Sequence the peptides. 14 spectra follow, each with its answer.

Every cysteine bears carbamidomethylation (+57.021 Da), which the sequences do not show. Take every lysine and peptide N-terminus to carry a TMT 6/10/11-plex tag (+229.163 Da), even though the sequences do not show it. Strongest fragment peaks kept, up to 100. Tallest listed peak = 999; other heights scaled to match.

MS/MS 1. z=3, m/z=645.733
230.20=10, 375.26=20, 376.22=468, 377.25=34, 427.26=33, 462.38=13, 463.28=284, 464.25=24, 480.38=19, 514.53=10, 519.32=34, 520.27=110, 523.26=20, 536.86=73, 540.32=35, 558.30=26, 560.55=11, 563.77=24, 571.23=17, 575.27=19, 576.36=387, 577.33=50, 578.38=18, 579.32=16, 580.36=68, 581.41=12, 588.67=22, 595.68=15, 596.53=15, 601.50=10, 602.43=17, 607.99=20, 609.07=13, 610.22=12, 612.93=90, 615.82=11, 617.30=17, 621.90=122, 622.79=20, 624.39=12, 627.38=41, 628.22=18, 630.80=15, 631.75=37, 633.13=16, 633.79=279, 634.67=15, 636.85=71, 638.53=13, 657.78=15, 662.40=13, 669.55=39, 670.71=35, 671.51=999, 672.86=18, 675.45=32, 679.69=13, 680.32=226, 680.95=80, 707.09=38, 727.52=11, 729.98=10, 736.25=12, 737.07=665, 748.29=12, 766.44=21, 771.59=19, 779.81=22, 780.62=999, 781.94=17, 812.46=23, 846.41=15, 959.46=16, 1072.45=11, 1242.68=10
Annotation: 376.22 y1+, 377.25 y1+ isotope, 463.28 y2+, 464.25 y2+ isotope, 536.86 b8++, 558.30 y3-H2O+, 576.36 y3+, 577.33 y3+ isotope, 580.36 b9++, 621.90 b10-H2O++, 671.51 b11-H2O++, 675.45 y4+, 680.32 b11++, 737.07 b12++, 780.62 b13++, 812.46 b6+
Interpretation: GLLIGEFLSTVLSK, 99%
Calculated mass: 1934.1858 Da

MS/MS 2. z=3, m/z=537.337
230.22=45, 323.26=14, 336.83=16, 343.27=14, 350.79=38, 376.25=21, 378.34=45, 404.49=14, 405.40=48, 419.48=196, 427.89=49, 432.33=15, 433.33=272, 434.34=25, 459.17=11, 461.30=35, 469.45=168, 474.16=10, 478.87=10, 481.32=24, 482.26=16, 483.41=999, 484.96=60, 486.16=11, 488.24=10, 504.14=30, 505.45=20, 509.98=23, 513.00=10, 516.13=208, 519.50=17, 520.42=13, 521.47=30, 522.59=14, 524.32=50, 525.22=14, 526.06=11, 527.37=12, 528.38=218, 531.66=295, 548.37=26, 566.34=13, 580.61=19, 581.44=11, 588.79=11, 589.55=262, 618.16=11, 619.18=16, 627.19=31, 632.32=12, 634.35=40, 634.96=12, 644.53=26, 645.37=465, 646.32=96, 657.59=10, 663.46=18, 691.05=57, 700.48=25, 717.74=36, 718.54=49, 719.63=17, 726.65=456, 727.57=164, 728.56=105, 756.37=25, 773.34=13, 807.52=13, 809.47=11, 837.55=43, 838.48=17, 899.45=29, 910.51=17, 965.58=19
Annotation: 350.79 b2++, 376.25 y1+, 419.48 b3++, 433.33 y2+, 434.34 y2+ isotope, 483.41 b4++, 548.37 y3+, 589.55 b6++, 634.35 y7++, 645.37 y4+, 646.32 y4+ isotope, 700.48 b2+, 756.37 y5-NH3+, 837.55 b3+, 838.48 b3+ isotope
Interpretation: LKHQPDGK, 99%
Calculated mass: 1608.9920 Da

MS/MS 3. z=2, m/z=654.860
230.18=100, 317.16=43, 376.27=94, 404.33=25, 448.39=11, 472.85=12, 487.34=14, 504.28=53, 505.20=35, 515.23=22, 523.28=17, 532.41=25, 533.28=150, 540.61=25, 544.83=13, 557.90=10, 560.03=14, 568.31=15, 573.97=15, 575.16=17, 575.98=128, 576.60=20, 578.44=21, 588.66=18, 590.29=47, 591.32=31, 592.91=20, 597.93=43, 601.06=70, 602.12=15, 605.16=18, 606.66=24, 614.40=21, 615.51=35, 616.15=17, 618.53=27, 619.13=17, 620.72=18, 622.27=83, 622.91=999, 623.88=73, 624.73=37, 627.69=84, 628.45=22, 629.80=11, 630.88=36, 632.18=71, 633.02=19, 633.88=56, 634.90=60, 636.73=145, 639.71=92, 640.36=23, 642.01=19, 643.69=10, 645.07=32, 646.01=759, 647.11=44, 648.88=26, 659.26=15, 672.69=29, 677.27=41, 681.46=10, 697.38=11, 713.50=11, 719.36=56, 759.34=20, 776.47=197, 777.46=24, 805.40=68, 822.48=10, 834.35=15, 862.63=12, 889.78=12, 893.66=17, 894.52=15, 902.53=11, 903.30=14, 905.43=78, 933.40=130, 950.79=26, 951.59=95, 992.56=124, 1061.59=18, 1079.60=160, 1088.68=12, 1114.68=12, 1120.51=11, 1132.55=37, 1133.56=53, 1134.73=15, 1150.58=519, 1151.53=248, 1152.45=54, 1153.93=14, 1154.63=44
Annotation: 317.16 b1+, 376.27 y1+ or a2+, 404.33 b2+, 504.28 y2+, 515.23 b3-H2O+, 533.28 b3+, 590.29 b4+, 614.40 y3-H2O+, 646.01 parent-H2O++, 677.27 b5+, 719.36 y4+, 776.47 y5+, 805.40 b6+, 933.40 b7+, 992.56 y7+
Interpretation: SSEGSQQK, 99%
Calculated mass: 1307.7087 Da

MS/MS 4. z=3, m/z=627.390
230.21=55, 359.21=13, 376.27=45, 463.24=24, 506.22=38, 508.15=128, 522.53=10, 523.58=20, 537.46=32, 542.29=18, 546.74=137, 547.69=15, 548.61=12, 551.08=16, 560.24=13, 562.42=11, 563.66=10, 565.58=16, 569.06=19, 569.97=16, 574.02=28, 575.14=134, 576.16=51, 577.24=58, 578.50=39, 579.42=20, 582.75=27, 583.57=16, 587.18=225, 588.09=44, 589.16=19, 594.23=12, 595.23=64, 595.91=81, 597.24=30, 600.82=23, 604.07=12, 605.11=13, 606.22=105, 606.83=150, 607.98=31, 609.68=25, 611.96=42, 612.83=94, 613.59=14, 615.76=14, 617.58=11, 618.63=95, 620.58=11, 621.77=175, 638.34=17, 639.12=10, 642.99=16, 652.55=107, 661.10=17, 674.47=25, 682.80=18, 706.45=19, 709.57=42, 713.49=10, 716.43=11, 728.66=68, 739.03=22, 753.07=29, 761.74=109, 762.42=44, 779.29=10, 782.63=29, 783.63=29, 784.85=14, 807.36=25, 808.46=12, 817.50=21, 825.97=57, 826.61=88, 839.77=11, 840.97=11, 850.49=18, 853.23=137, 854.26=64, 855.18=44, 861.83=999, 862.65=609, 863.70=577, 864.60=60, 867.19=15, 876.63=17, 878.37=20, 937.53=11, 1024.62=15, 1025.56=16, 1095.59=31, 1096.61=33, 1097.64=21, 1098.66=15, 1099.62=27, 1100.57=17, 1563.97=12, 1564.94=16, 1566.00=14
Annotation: 376.27 y1+, 463.24 y2+, 508.15 y7+++, 537.46 b3++, 574.02 y6-H2O++, 577.24 y3+, 582.75 y6++, 621.77 parent-H2O+++, 652.55 b5++, 709.57 b6++, 761.74 y7++, 807.36 y5+, 808.46 y5+ isotope
Interpretation: EKKTENSK, 90%
Calculated mass: 1879.1550 Da

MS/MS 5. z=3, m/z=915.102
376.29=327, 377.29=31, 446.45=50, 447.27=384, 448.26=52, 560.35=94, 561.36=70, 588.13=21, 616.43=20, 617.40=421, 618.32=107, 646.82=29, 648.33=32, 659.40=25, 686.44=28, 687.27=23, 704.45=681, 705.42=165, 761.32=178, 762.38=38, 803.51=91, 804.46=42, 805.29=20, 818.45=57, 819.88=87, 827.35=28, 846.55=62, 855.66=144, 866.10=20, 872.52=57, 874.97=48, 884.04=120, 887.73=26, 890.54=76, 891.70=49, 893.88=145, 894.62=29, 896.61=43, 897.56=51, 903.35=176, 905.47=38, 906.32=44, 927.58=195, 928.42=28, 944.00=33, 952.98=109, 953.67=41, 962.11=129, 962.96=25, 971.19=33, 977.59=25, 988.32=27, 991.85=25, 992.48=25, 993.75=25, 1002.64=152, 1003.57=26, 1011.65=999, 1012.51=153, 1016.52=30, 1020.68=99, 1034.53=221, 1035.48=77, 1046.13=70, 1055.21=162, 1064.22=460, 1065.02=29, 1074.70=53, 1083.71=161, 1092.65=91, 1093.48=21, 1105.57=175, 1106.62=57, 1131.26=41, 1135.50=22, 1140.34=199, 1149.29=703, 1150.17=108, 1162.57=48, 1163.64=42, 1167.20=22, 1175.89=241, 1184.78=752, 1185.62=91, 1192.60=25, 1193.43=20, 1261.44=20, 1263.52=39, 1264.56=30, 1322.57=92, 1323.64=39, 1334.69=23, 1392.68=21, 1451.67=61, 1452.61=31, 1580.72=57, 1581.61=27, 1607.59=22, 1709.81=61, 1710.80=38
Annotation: 376.29 y1+, 377.29 y1+ isotope, 447.27 y2+, 448.26 y2+ isotope, 560.35 y3+, 617.40 y4+, 618.32 y4+ isotope, 646.82 y11++, 648.33 b4+, 686.44 y5-H2O+, 704.45 y5+, 705.42 y5+ isotope, 761.32 b5+, 762.38 b5+ isotope, 803.51 y6+, 804.46 y6+ isotope, 818.45 b6+, 819.88 y14++, 855.66 y15++ or b14++, 872.52 y7-H2O+, 884.04 b15++, 890.54 y7+, 891.70 y7+ isotope, 905.47 b7+, 927.58 b16++, 962.11 b17-H2O++, 977.59 y8+, 991.85 y18++, 1011.65 b18-H2O++, 1020.68 b18++, 1034.53 y9+ or b8+, 1055.21 b19-H2O++, 1064.22 b19++, 1083.71 b20-H2O++ or y20-NH3++, 1105.57 b9+, 1106.62 b9+ isotope, 1149.29 b21++ or y21++, 1162.57 b10+, 1184.78 b22++, 1322.57 b11+, 1323.64 b11+ isotope, 1451.67 b12+, 1452.61 b12+ isotope, 1580.72 b13+
Interpretation: SEDSLGSEAGCEEEGSSVSGLAK, 99%
Calculated mass: 2742.2907 Da

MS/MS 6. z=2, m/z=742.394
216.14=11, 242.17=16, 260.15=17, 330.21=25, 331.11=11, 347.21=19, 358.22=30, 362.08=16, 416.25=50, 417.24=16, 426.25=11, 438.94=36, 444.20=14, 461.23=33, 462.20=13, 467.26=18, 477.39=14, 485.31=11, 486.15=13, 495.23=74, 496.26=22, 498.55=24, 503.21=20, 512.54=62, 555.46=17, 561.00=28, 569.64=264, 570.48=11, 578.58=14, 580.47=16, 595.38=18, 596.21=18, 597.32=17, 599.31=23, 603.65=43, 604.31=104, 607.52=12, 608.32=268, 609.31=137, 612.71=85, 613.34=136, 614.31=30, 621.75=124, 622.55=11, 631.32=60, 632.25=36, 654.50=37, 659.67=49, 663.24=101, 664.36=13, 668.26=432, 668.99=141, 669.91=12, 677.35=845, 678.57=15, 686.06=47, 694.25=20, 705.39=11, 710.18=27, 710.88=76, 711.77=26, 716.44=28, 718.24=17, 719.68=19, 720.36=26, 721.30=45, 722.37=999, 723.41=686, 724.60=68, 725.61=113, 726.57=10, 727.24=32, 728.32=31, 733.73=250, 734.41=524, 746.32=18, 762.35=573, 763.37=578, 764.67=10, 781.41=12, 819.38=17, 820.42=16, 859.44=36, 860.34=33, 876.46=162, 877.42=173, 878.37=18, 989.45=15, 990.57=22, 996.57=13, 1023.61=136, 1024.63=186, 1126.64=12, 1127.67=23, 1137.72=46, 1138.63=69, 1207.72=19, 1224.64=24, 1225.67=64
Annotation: 358.22 b1+, 461.23 y4+, 462.20 y4+ isotope, 495.23 b2+, 496.26 b2+ isotope, 608.32 y5+ or b3+, 612.71 b9++, 722.37 b4+, 762.35 y7+, 876.46 b6+ or y8+, 1023.61 b7+, 1137.72 b8+, 1224.64 b9+
Interpretation: QHLNPGFNSQL, 99%
Calculated mass: 1482.7782 Da

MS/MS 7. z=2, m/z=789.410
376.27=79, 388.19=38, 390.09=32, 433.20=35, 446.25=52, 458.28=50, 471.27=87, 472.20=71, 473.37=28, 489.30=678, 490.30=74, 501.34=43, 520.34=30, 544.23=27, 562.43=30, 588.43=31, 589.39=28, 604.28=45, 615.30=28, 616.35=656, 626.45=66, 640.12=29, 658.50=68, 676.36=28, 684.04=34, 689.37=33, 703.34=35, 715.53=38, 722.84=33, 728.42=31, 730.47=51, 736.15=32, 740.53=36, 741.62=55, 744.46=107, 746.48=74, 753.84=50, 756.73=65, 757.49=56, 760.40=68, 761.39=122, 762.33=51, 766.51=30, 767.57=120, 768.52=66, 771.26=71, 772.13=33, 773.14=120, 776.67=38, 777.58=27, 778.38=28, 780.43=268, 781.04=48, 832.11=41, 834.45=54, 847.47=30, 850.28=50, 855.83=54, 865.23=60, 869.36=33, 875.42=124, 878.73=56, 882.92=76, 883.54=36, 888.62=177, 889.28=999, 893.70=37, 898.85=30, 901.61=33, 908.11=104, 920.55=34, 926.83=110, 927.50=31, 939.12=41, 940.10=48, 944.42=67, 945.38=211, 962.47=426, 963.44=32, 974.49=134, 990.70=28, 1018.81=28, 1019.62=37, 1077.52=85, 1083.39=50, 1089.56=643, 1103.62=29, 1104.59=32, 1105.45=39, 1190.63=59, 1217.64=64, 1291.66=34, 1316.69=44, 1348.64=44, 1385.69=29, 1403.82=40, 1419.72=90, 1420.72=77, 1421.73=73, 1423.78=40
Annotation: 388.19 b2+, 471.27 y4-H2O+, 489.30 y4+, 490.30 y4+ isotope, 501.34 b3+, 588.43 a4+, 604.28 y5+, 616.35 b4+, 703.34 y6+, 744.46 b5+, 780.43 parent-H2O++, 834.45 y7+, 847.47 a6+, 875.42 b6+, 945.38 y8-NH3+, 962.47 y8+, 963.44 y8+ isotope, 974.49 b7+, 1077.52 y9+, 1089.56 b8+, 1190.63 y10+, 1217.64 b9+, 1291.66 y11+, 1316.69 b10+, 1385.69 b11-H2O+, 1403.82 b11+
Interpretation: GTLDQMVDQVSR, 99%
Calculated mass: 1576.8082 Da

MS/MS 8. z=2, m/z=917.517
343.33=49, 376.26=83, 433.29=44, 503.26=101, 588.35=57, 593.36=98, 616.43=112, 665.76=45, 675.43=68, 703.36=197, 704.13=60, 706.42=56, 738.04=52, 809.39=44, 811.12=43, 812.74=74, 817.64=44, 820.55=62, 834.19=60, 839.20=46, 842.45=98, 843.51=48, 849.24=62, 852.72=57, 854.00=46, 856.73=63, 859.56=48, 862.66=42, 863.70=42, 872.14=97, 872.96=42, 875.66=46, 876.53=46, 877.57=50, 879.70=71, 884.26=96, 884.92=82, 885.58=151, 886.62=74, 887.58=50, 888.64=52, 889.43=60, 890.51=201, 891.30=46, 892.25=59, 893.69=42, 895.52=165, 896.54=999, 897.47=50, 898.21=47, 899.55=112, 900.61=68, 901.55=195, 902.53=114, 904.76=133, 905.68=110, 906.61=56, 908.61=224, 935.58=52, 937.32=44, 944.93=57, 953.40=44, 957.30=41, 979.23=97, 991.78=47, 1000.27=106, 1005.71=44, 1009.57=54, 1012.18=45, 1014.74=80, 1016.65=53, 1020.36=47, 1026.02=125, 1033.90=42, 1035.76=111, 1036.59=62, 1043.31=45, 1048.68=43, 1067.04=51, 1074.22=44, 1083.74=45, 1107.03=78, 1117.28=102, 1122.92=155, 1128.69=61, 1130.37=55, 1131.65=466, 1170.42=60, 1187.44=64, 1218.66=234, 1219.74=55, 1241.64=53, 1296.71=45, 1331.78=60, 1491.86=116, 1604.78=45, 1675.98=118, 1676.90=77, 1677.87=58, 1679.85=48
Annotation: 343.33 b1+, 376.26 y1+, 433.29 y2+, 503.26 b2+, 588.35 a3+, 593.36 y3+, 616.43 b3+, 675.43 a4+, 703.36 b4+, 706.42 y4+, 820.55 y5+, 885.58 a6+, 895.52 b6-H2O+, 896.54 b6-NH3+, 897.47 b6-NH3+ isotope, 908.61 parent-H2O++, 1014.74 b7+, 1016.65 y7-H2O+, 1128.69 b8+, 1131.65 y8+, 1218.66 y9+, 1219.74 y9+ isotope, 1241.64 b9+, 1331.78 y10+, 1491.86 y11+
Interpretation: LCLSPLTNLCGK, 99%
Calculated mass: 1833.0258 Da

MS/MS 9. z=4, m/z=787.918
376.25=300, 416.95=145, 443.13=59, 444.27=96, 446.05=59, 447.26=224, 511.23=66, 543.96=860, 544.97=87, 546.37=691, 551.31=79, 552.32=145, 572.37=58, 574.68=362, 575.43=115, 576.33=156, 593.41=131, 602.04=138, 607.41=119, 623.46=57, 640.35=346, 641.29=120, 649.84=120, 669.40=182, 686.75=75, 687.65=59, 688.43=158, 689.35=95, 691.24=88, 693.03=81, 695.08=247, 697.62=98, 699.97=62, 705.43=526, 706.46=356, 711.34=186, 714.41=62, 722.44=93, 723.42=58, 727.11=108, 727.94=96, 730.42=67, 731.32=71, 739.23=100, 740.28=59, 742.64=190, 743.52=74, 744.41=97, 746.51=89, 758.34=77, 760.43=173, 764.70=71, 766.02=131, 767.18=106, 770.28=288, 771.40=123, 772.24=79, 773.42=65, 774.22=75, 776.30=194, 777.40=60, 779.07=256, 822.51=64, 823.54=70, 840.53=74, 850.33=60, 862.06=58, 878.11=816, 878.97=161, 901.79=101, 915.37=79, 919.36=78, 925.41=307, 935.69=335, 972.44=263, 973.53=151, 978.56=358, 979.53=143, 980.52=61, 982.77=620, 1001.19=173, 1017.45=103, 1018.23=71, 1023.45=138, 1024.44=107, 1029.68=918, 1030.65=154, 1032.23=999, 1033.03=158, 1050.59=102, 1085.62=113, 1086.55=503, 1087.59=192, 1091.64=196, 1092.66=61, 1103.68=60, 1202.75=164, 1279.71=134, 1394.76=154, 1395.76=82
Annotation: 376.25 y1+, 444.27 b2+, 447.26 y2+, 543.96 y9++, 546.37 b8++, 576.33 y3+, 593.41 y10++, 607.41 b3+, 640.35 b10++, 649.84 y11++, 688.43 b4-H2O+ or y4-NH3+, 705.43 y4+, 742.64 y13++, 758.34 y5-H2O+, 776.30 y5+, 777.40 y5+ isotope, 822.51 a6+, 850.33 b6+, 862.06 b15++, 878.11 y16++, 935.69 y17++, 978.56 b7+, 979.53 b7+ isotope, 982.77 b17++, 1001.19 y18++, 1029.68 y19++, 1032.23 b18++, 1086.55 y9+, 1087.59 y9+ isotope, 1091.64 b8+, 1092.66 b8+ isotope, 1279.71 b10+, 1394.76 b11+, 1395.76 b11+ isotope
Interpretation: TIYVSGQIGMDPSSGQLVPGGVAEEAK, 99%
Calculated mass: 3147.6528 Da

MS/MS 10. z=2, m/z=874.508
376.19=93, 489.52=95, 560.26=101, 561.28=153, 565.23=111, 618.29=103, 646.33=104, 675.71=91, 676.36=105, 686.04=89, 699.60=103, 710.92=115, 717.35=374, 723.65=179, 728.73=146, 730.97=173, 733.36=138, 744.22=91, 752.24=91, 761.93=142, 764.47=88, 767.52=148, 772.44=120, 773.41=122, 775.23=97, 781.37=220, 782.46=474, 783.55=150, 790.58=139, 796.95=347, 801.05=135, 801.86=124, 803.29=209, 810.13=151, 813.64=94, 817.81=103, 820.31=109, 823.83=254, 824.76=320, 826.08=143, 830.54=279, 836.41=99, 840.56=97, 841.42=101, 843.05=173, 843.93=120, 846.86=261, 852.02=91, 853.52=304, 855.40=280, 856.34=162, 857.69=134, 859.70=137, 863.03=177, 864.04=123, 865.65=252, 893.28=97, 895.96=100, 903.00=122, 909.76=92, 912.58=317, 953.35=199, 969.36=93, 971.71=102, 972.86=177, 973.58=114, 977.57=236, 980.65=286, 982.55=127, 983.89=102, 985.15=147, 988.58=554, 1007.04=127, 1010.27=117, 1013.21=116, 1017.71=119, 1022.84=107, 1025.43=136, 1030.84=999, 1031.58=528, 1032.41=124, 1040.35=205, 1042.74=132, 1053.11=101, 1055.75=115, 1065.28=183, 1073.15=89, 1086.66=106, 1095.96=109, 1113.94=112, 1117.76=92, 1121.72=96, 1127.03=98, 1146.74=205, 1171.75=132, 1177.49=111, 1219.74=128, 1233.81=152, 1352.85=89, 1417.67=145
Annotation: 717.35 b5+, 830.54 b6+, 865.65 parent-H2O++, 977.57 b7+, 1031.58 y8+, 1032.41 y8+ isotope, 1146.74 y9+, 1219.74 b9+, 1233.81 y10+, 1417.67 y12+
Interpretation: TALSDLFLEQLLR, 90%
Calculated mass: 1747.0083 Da

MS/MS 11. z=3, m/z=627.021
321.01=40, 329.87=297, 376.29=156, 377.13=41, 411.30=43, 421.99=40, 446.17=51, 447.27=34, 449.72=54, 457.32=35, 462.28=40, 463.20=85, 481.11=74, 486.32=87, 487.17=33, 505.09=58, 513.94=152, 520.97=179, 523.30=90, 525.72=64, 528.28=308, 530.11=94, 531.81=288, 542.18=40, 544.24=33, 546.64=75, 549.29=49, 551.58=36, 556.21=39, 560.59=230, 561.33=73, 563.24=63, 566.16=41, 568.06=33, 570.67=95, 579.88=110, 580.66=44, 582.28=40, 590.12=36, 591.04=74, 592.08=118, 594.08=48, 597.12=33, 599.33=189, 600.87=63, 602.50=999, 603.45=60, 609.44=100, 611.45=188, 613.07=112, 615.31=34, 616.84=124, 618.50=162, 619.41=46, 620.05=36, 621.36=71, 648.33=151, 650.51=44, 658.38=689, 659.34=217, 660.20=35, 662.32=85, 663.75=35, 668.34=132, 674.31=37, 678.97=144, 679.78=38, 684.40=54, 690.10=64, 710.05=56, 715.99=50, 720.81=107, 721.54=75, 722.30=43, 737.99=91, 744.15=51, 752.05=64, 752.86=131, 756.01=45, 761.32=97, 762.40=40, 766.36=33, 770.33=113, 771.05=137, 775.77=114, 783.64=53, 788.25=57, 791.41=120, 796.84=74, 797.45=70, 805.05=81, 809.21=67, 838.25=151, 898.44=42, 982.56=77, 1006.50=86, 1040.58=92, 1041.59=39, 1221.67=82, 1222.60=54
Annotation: 329.87 y4++, 376.29 y1+, 377.13 y1+ isotope, 486.32 b7++, 520.97 b8-H2O++, 530.11 b8++, 561.33 y3+, 602.50 b9-H2O++, 611.45 b9++, 658.38 y4+, 659.34 y4+ isotope, 752.86 b12++, 1040.58 b8-H2O+, 1041.59 b8-H2O+ isotope, 1221.67 b9+, 1222.60 b9+ isotope
Interpretation: DLLTAVESYPNAK, 90%
Calculated mass: 1878.0504 Da

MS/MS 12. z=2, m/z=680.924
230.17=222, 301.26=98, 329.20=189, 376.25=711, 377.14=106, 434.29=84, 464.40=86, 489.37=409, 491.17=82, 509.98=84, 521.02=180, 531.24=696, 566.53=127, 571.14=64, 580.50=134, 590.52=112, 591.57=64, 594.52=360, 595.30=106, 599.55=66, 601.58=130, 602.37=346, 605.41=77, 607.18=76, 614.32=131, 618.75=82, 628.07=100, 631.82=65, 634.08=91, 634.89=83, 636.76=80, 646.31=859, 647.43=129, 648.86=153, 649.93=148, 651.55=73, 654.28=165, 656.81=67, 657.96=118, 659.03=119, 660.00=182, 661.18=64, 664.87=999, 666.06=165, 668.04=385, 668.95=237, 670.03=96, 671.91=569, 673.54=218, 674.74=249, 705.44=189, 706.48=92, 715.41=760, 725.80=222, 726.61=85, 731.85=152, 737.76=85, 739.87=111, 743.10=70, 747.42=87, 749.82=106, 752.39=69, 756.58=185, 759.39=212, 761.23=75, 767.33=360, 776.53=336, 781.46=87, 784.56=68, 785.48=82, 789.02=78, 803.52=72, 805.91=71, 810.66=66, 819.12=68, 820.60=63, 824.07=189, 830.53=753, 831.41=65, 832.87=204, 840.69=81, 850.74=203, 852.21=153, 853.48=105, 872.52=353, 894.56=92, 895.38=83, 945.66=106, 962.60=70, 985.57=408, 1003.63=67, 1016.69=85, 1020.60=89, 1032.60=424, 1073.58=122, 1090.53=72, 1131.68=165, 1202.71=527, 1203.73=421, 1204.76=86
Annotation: 301.26 a1+, 329.20 b1+, 376.25 y1+, 377.14 y1+ isotope, 489.37 y2+, 531.24 b3+, 602.37 y3+, 646.31 b4+, 647.43 b4+ isotope, 671.91 parent-H2O++, 715.41 y4+, 759.39 b5+, 830.53 y5+, 831.41 y5+ isotope, 872.52 b6+, 945.66 y6+, 985.57 b7+, 1032.60 y7+
Interpretation: VSDDIIIK, 99%
Calculated mass: 1359.8379 Da

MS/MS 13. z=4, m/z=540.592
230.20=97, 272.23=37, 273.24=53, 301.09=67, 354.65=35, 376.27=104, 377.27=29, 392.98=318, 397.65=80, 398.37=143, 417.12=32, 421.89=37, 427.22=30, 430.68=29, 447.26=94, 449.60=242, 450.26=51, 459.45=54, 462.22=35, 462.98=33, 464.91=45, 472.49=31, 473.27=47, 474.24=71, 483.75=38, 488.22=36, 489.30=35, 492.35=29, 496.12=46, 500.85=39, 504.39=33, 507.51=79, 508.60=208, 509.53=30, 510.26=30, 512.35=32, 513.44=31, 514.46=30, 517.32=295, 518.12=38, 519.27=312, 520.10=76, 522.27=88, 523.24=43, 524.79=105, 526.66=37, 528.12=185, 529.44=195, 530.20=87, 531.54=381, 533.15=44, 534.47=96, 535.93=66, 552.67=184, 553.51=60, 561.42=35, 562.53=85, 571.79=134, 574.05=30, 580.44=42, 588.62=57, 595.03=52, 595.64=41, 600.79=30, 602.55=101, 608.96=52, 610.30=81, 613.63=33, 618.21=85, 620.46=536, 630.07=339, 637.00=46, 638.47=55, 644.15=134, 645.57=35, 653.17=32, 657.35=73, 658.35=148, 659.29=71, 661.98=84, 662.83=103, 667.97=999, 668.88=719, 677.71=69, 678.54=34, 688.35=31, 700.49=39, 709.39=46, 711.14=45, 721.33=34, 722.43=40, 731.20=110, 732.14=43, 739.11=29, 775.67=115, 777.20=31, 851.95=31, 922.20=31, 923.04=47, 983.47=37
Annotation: 272.23 y2+, 273.24 a1+, 398.37 b2+, 552.67 b6++, 561.42 b3+, 602.55 b7++, 620.46 y12+++, 630.07 b11+++
Interpretation: APYKGEVITLKPR, 95%
Calculated mass: 2158.3446 Da

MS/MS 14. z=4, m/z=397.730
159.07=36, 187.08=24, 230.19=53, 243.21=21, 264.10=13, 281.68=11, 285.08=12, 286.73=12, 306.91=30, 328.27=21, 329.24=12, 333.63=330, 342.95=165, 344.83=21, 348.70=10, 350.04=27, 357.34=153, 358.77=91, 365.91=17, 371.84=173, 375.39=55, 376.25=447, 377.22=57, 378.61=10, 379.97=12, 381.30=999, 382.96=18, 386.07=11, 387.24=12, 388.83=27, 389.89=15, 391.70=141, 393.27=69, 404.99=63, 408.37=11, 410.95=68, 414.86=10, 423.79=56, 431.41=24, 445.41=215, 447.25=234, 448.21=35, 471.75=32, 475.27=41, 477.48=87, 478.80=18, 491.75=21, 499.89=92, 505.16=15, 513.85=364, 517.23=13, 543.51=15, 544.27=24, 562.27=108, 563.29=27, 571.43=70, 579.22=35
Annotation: 342.95 b6+++, 371.84 b4++, 376.25 y1+, 377.22 y1+ isotope, 381.30 b7+++, 423.79 y5++, 445.41 b5++, 447.25 y2+, 448.21 y2+ isotope, 513.85 b6++, 562.27 y3+, 563.29 y3+ isotope, 571.43 b7++
Interpretation: VRQEFHDAK, 99%
Calculated mass: 1586.8935 Da

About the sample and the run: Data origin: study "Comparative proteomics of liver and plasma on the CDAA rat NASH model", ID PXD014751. Organism of origin: Rattus norvegicus. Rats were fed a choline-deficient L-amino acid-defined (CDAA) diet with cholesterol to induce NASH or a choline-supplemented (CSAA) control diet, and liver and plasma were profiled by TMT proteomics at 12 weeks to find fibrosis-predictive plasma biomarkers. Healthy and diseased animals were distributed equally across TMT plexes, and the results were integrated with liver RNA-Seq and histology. Conditions of this sample: strain: Han Wistar (RjHan:WI); time: 12 weeks on diet; diet: CDAA and CSAA animals mixed in one TMT plex. The protease used was trypsin. Instrument: Orbitrap Fusion Lumos (fragmentation by CID). Fragment masses are of low resolution, good to about 0.5 m/z.